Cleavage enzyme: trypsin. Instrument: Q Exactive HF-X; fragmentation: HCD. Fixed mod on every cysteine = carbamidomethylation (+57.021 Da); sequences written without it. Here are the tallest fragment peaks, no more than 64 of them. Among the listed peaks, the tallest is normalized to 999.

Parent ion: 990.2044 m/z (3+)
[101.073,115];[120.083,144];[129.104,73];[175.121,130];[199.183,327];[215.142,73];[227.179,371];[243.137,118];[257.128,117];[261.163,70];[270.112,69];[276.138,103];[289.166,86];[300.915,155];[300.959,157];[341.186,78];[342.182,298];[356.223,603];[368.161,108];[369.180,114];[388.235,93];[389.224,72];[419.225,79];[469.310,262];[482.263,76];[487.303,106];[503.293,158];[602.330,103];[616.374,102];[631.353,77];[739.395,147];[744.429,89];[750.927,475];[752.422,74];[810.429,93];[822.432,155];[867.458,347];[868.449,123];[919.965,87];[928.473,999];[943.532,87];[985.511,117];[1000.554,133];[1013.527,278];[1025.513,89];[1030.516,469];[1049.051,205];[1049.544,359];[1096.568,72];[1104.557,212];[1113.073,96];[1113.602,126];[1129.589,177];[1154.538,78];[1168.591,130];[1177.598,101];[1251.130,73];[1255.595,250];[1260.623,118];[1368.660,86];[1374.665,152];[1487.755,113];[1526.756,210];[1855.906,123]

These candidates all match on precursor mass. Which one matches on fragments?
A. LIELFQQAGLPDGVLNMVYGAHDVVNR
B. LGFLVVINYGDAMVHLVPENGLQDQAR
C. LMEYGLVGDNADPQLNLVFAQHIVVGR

A

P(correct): 90%
Fragment matches: 101.073 is immonium Q; 120.083 is immonium F; 175.121 is y1; 199.183 is a2; 215.142 is internal-IE-CO; 227.179 is b2; 243.137 is internal-IE; 257.128 is internal-QQ; 261.163 is internal-LF; 270.112 is internal-PDG; 276.138 is internal-FQ; 289.166 is y2; 356.223 is b3; 369.180 is internal-PDGV; 388.235 is y3; 389.224 is internal-LFQ; 469.310 is b4; 482.263 is internal-PDGVL; 487.303 is y4; 503.293 is internal-IELF; 602.330 is y5; 616.374 is b5; 739.395 is y6; 744.429 is b6; 810.429 is y7; 822.432 is y15(2+); 867.458 is y8; 919.965 is y17-NH3(2+); 928.473 is y17(2+); 943.532 is b8; 1000.554 is b9; 1013.527 is y19(2+); 1030.516 is y9; 1049.051 is y20(2+); 1049.544 is y20(2+) isotope; 1104.557 is y21-NH3(2+); 1113.073 is y21(2+); 1129.589 is y10; 1168.591 is y22-NH3(2+); 1260.623 is y11; 1374.665 is y12; 1487.755 is y13; 1855.906 is y17
Probably co-isolated: VNQIGTLTETFDAIEMAK, charge 2, m/z 991.02; its peaks: 342.182 is b3; 1025.513 is y9; 1255.595 is y11; 1526.756 is y14